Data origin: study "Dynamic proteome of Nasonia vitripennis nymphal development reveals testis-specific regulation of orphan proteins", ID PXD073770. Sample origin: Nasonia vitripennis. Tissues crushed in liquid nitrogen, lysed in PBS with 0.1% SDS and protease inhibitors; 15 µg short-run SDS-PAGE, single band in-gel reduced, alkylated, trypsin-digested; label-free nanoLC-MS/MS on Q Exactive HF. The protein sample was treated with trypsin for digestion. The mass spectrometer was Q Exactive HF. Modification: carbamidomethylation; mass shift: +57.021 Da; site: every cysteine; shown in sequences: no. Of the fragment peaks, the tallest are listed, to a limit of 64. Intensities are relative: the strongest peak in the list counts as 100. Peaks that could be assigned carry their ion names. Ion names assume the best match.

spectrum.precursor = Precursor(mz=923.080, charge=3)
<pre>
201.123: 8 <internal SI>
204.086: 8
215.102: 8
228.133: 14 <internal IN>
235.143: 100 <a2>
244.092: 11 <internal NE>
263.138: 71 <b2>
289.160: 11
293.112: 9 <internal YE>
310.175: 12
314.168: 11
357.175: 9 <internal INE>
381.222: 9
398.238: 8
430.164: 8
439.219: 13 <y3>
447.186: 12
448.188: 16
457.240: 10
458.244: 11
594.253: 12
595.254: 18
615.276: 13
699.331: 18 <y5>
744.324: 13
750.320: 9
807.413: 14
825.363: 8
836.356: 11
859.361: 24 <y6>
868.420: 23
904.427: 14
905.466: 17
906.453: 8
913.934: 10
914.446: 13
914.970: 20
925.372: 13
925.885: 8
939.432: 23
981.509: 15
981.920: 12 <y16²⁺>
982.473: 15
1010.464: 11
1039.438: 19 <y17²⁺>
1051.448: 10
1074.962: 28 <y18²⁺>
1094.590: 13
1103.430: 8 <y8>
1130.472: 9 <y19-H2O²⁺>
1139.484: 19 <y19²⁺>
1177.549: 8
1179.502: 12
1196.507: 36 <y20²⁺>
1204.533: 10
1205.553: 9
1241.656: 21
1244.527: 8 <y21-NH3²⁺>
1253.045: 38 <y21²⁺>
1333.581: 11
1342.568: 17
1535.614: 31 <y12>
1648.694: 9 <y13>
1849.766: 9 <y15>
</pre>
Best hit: YVINEADINSIGSCKEDCPYYEK, 98%
Formula: C119H179N29O43S2 | Monoisotopic mass: 2766.2153 Da | Matched intensity: 49% | Backbone bonds with an ion: 13 of 22 | Source protein: Uncharacterized protein (A0A7M7GDK8) | Taxon: Nasonia vitripennis | Order not fixed by the main ion series: Y1-V2, N9-S10, G12-K15, E16-D17, P19-Y20, Y21-K23